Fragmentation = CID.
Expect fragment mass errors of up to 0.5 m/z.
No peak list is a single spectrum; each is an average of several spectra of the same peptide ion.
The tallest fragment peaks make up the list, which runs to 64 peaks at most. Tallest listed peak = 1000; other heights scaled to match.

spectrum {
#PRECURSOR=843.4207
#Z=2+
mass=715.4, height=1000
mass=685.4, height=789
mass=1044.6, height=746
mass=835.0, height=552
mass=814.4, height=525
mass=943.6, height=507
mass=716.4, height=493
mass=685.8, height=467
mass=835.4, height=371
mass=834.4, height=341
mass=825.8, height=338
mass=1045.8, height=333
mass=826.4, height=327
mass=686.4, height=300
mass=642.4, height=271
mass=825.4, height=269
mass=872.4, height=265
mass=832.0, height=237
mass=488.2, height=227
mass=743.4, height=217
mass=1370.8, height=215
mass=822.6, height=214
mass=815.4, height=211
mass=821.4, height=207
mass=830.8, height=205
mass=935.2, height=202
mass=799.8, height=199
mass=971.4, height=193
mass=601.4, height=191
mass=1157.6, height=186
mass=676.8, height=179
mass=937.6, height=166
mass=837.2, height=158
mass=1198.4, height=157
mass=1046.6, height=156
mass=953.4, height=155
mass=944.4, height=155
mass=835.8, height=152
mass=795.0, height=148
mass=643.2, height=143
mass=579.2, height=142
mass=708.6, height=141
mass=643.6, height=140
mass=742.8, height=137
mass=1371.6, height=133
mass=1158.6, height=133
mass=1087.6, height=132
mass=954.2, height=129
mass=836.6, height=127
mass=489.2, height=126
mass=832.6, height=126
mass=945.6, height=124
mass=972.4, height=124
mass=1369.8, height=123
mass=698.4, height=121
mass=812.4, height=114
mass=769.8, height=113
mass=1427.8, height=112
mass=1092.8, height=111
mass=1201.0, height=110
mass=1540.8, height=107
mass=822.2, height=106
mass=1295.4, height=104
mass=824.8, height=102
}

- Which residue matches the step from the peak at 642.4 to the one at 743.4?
  With a residue mass of 101.0, threonine (T) matches the gap of 101.0.

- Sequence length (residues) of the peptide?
  Number of residues: 15.

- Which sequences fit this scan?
  SNDPDLTEVNLNNIK
Estimated confidence: secure

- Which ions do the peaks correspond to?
  488.2 → y4
601.4 → y5
715.4 → y6
814.4 → y7
943.6 → y8
1044.6 → y9
1157.6 → y10
1369.8 → y12
685.4 → y12^2
642.4 → b6
743.4 → b7
872.4 → b8
971.4 → b9
698.4 → y6-NH3
953.4 → b9-H2O
834.4 → precursor-H2O^2
835.4 → precursor-NH3^2
716.4 → y6+i
815.4 → y7+i
944.4 → y8+i
972.4 → b9+i
1158.6 → y10+i